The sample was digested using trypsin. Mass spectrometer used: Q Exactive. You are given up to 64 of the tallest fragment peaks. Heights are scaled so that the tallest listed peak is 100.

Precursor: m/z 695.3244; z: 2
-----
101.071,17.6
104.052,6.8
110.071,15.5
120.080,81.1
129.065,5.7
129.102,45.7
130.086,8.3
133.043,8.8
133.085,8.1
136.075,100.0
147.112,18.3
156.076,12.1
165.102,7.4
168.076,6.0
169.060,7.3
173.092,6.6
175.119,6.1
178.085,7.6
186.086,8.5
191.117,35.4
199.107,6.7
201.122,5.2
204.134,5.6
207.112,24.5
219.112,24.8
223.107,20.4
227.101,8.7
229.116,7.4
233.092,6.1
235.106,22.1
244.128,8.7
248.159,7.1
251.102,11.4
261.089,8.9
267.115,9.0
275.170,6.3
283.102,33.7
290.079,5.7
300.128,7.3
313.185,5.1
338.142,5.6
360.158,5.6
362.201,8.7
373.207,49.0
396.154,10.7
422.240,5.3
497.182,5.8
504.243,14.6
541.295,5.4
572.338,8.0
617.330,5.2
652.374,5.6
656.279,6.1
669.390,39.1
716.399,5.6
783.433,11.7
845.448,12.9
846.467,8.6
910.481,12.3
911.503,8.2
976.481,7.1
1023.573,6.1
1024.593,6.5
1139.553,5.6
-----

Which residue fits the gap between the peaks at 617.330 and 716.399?
Taking the difference yields 99.069, in agreement with valine (V), residue mass 99.068.

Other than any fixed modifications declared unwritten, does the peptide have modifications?
No, none to report.

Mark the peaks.
147.112: y_1 +K, 373.207: y_3 +PE, 504.243: y_4 +M, 617.330: y_5 +I, 716.399: y_6 +V, 845.448: y_7 +E, 976.481: y_8 +M, 1139.553: y_9 +Y, 251.102: b_2 +YS, 129.102: y_1-18, 130.086: y_1-17, 233.092: b_2-18, 396.154: b_3-18, 223.107: a_2, 360.158: int MEV, 104.052: Imm-M, 136.075: Imm-Y

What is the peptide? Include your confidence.
YSYMEVIMPEK, probability 99%
Likely also present: QGNMTAALQAALKNPPINTK/3 at m/z 694.38, with 186.086: b_2, 248.159: y_2, 300.128: b_3, 362.201: y_3, 572.338: y_5, 669.390: y_6, 783.433: y_7